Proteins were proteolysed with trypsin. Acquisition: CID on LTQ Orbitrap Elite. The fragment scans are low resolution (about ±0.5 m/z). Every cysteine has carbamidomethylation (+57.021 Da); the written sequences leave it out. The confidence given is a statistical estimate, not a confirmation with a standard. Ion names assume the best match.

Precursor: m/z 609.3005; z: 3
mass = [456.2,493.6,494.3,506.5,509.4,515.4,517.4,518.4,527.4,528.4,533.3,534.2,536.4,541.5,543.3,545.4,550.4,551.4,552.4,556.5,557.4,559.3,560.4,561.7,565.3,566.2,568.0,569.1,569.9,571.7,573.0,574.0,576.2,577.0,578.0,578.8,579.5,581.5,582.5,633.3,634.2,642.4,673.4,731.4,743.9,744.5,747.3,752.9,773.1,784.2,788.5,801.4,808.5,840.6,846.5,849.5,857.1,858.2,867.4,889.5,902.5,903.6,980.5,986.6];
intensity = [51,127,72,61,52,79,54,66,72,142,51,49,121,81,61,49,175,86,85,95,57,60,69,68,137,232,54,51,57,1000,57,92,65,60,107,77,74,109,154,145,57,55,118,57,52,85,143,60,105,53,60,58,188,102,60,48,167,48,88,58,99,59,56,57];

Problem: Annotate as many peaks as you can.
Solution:
m/z 536.4: y4
m/z 541.5: b6
m/z 571.7: y15(3+)
m/z 633.3: y5
m/z 634.2: y5+i
m/z 744.5: y12(2+)
m/z 747.3: y6
m/z 773.1: y13(2+)
m/z 808.5: y14(2+)
m/z 840.6: b15(2+)
m/z 846.5: y7
m/z 857.1: y15(2+)
m/z 867.4: b8
m/z 980.5: b9

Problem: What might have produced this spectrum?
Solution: IPAGTTYYLVNPHDHQ (0.99)

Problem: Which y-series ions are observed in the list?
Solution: y4, y5, y6, y7, y12, y13, y14 and y15.

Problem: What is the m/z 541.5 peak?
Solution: It is b6 at m/z 541.5: the first 6 residues (IPAGTT), charge 1+.

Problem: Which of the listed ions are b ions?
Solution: b6, b8, b9 and b15.